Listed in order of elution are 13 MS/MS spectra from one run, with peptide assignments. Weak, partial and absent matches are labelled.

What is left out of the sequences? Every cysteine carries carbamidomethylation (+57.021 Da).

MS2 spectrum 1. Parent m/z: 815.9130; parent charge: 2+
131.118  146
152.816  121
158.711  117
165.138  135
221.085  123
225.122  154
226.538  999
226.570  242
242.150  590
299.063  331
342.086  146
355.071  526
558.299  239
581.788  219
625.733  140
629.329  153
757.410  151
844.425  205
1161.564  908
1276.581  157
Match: LQIDPGYSQAPATGGR [fairly high, 90%]
Annotation: [(225.122, "b2-NH3"), (242.150, "b2"), (558.299, "y6"), (629.329, "y7"), (844.425, "y9"), (1161.564, "y12"), (1276.581, "y13")]

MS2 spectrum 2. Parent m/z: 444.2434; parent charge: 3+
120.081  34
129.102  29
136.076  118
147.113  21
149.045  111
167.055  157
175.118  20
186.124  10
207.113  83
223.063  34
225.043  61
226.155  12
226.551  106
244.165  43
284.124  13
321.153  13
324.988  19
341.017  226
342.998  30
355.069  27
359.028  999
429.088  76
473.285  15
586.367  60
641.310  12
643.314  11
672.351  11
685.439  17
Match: AYPSATFHVLPK [low, 60%]
Annotation: [(120.081, "imm. F"), (129.102, "y1-H2O"), (136.076, "imm. Y"), (147.113, "y1"), (207.113, "a2"), (226.155, "y2-H2O"), (244.165, "y2")]

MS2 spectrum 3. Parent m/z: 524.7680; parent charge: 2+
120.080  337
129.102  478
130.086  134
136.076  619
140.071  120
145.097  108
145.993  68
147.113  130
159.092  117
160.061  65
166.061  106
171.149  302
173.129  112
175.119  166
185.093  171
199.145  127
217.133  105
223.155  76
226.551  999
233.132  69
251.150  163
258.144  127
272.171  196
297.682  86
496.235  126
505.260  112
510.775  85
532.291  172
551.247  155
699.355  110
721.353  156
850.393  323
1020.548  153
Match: VVEGLGGMMR [fairly high, 90%]
Annotation: [(171.149, "a2"), (175.119, "y1"), (199.145, "b2"), (551.247, "y5"), (721.353, "y7"), (850.393, "y8")]

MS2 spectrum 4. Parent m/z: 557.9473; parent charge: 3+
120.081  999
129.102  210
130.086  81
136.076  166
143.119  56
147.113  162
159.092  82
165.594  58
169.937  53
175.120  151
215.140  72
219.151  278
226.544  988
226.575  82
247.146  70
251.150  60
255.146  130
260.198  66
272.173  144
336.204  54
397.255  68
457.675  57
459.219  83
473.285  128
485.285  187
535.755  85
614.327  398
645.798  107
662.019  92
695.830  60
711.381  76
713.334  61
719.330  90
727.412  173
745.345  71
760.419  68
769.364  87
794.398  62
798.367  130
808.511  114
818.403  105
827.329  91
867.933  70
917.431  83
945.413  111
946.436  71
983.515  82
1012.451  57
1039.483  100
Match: GMSHITGGGFIENVPR [fairly high, 90%]
Annotation: [(120.081, "imm. F"), (175.120, "y1"), (255.146, "y2-NH3"), (272.173, "y2"), (485.285, "y4"), (614.327, "y5"), (727.412, "y6")]

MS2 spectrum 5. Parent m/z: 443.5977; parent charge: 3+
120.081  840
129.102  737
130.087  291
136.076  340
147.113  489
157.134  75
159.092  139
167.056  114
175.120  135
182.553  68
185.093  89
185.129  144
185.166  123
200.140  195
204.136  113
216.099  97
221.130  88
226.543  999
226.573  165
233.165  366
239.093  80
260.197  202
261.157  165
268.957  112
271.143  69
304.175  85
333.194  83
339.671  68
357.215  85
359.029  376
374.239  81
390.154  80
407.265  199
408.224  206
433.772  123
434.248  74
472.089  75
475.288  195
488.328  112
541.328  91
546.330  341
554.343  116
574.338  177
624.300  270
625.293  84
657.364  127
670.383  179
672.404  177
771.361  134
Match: LAKLDELATNLK [high, 99%]
Annotation: [(129.102, "y1-H2O"), (130.087, "y1-NH3"), (147.113, "y1"), (157.134, "a2"), (185.129, "b2"), (260.197, "y2"), (357.215, "y3-NH3"), (374.239, "y3"), (475.288, "y4"), (541.328, "b5"), (546.330, "y5"), (670.383, "b6")]

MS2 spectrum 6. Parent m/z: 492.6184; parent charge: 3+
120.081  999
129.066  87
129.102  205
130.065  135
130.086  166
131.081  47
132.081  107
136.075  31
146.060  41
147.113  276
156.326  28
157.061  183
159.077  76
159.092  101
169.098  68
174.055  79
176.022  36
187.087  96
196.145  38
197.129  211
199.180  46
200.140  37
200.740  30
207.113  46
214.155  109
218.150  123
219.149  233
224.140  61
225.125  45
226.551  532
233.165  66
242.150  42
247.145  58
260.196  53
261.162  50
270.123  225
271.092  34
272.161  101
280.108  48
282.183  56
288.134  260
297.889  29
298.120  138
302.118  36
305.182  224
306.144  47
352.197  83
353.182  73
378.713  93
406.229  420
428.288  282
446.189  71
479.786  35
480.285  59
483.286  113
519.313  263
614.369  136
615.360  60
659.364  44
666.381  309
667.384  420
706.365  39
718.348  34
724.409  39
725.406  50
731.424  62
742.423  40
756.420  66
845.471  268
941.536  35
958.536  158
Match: VFSALLNTMRPVK [fairly high, 90%]
Annotation: [(120.081, "imm. F"), (129.102, "y1-H2O"), (130.086, "y1-NH3"), (147.113, "y1"), (219.149, "a2"), (247.145, "b2"), (272.161, "internal-SAL"), (288.134, "internal-FSA-H2O"), (306.144, "internal-FSA"), (479.786, "y8++"), (615.360, "y11++"), (731.424, "y6"), (845.471, "y7"), (941.536, "y8-NH3"), (958.536, "y8")]
Likely interfering peptide: EWFLTSAK/2 at m/z 491.26, with y2 218.150, y3 305.182, y4 406.229, y5 519.313, y6 666.381

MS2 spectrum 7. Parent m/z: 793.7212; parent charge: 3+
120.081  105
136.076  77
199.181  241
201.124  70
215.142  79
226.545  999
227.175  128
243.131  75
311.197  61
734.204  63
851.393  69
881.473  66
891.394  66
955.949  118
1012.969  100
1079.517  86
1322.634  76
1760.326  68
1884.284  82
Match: LLELEMEAQDKLDSQEQGFR [fairly high, 90%]
Annotation: [(120.081, "imm. F"), (199.181, "a2"), (227.175, "b2"), (851.393, "y7"), (891.394, "y15++"), (955.949, "y16++"), (1079.517, "y9"), (1322.634, "y11")]

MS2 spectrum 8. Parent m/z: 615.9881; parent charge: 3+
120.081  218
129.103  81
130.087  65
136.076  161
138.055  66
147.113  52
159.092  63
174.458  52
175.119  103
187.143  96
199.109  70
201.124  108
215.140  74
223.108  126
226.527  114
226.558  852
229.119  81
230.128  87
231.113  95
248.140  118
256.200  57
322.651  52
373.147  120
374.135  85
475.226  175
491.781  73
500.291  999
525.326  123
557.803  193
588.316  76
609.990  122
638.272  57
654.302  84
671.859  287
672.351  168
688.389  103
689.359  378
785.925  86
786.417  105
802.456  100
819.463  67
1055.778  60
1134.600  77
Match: QFDILDDPTLYPRPR [high, 99%]
Annotation: [(120.081, "imm. F"), (136.076, "imm. Y"), (175.119, "y1"), (187.143, "internal-TL-CO"), (199.109, "internal-PT"), (201.124, "internal-DI-CO"), (215.140, "internal-TL"), (229.119, "internal-DI"), (248.140, "a2"), (373.147, "b3-H2O"), (374.135, "b3-NH3"), (491.781, "y8-NH3++"), (500.291, "y8++"), (525.326, "y4"), (557.803, "y9++"), (609.990, "precursor-H2O+++"), (671.859, "y11++"), (688.389, "y5")]

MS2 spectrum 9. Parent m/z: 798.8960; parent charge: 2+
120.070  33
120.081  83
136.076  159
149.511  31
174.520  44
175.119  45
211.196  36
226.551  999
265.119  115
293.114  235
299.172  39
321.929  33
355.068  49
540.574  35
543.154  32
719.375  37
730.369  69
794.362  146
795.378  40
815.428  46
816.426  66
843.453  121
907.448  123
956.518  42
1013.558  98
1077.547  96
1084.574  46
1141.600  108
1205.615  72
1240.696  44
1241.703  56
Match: YEVGAGLLWNAM[Oxidation]TR [fairly high, 90%]
Annotation: [(136.076, "imm. Y"), (175.119, "y1"), (265.119, "a2"), (293.114, "b2"), (299.172, "internal-GAGL"), (730.369, "y6-CH4SO"), (794.362, "y6"), (843.453, "y7-CH4SO"), (907.448, "y7"), (1013.558, "y9-CH4SO"), (1077.547, "y9"), (1205.615, "y11")]

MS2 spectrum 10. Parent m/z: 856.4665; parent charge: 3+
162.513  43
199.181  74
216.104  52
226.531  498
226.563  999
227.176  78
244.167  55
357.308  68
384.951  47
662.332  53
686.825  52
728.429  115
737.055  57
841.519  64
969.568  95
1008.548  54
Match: LLLGTHTSGQAQDYLQIATAQLPK [fairly high, 90%]
Annotation: [(199.181, "a2"), (227.176, "b2"), (244.167, "y2"), (728.429, "y7"), (841.519, "y8"), (969.568, "y9"), (1008.548, "b10")]

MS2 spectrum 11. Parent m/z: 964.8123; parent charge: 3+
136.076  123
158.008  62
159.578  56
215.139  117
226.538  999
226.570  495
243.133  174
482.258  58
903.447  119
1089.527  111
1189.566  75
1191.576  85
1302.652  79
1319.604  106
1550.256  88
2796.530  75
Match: LELSTRPDNYLGTIETWDEAEAQLK [fairly high, 90%]
Annotation: [(136.076, "imm. Y"), (215.139, "a2"), (243.133, "b2"), (903.447, "y8"), (1089.527, "y9"), (1189.566, "b10"), (1302.652, "b11"), (1319.604, "y11")]

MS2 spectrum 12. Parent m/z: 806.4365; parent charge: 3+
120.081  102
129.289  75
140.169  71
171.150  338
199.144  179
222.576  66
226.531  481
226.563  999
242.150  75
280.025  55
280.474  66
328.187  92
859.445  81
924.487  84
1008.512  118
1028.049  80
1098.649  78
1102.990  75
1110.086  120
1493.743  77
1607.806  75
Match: VVELEIQLDEIKEQYSNVIR [fairly high, 90%]
Annotation: [(171.150, "a2"), (199.144, "b2"), (328.187, "b3"), (859.445, "y14-NH3++"), (1008.512, "y8"), (1110.086, "y18++")]

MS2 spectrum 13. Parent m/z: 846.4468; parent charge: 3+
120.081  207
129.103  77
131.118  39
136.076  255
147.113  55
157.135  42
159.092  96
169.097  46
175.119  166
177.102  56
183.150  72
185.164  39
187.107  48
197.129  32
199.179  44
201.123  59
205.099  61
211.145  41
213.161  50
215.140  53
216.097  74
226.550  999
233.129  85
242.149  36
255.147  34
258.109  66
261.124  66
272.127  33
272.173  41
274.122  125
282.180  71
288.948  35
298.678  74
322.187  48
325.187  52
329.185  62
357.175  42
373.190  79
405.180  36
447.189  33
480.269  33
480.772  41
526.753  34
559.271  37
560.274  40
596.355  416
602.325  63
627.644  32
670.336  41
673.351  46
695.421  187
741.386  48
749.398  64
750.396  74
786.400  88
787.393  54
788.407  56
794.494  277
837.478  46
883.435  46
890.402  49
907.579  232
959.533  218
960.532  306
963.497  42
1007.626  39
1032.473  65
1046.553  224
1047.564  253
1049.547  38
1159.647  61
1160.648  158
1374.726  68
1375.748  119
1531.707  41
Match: GFEADQLEAALEGAEVIVVPAGVPR [fairly high, 90%]
Annotation: [(120.081, "imm. F"), (175.119, "y1"), (177.102, "a2"), (205.099, "b2"), (255.147, "y2-NH3"), (258.109, "internal-EGA"), (272.127, "internal-EAA"), (272.173, "y2"), (298.678, "y6++"), (325.187, "internal-VPAG"), (405.180, "b4"), (596.355, "y6"), (695.421, "y7"), (794.494, "y8"), (890.402, "b8"), (907.579, "y9"), (1032.473, "b10"), (1375.748, "y14-NH3"), (1531.707, "b15")]

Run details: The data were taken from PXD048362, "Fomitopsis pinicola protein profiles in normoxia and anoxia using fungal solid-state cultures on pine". Organism(s): Fomitopsis pinicola. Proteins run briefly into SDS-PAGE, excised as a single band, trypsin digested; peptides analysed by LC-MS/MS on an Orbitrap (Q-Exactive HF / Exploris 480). Protein digestion was performed with trypsin. Tandem mass spectra were obtained on Orbitrap Exploris 480.